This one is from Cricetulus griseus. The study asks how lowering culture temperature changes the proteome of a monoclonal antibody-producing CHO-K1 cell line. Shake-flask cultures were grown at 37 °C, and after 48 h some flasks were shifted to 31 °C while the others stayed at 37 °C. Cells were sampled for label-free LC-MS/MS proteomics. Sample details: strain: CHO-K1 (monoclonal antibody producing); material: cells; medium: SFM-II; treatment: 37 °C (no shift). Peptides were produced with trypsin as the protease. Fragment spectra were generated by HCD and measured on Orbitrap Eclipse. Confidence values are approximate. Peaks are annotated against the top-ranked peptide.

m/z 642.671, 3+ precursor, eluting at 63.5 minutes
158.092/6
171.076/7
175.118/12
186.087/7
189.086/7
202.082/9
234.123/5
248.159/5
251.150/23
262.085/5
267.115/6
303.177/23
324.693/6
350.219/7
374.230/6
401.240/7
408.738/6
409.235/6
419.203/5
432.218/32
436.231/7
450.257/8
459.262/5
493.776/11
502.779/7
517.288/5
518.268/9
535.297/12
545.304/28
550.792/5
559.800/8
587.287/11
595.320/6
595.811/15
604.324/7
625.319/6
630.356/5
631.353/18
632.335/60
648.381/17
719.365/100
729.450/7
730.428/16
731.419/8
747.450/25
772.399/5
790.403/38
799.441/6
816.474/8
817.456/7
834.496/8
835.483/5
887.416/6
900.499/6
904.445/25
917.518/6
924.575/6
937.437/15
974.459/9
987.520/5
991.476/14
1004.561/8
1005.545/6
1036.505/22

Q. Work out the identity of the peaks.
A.
ion	m/z
y1+ +R	175.118
y3+ +GA	303.177
y4+ +E	432.218
y5+ +L	545.304
y6+ +S	632.335
y7+ +S	719.365
y8+ +A	790.403
y9+ +N	904.445
y10+ +S	991.476
b2+ +QG	186.087
b4+ +IH	436.231
b5+ +V	535.297
b6+ +L	648.381
b6++	324.693
b7+ +V	747.450
b7++	374.230
b12++	604.324
y8-H2O+	772.399
y9-NH3+	887.416
y10-NH3+	974.459
b4-NH3+	419.203
b5-H2O+	517.288
b5-NH3+	518.268
b6-NH3+	631.353
b7-NH3+	730.428
b8-H2O+	816.474
b8-NH3+	817.456
b8-H2O++	408.738
b8-NH3++	409.235
b9-H2O+	917.518
b9-H2O++	459.262
b10-H2O++	502.779
b11-H2O++	559.800
b12-H2O++	595.320
b12-NH3++	595.811
a2+	158.092
int(ST-H2O)	171.076
int(ST)	189.086
int(SN)	202.082
int(IH)	251.150
int(IHV)	350.219
int(LVST)	401.240

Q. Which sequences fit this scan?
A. QGIHVLVSTSNASSLEGAR
Assignment confidence: 99%

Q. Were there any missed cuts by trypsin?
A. Zero.

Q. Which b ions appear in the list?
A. b2, b4, b5, b6, b7 and b12.

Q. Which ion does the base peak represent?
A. The peak at m/z 719.365 is the ion y7+, which here means the last 7 residues (SSLEGAR), charge 1+.

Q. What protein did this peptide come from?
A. Fatty acid synthase (Fasn, G3GXD7), residues 1927 to 1945 (other genes whose proteins hold it: 2).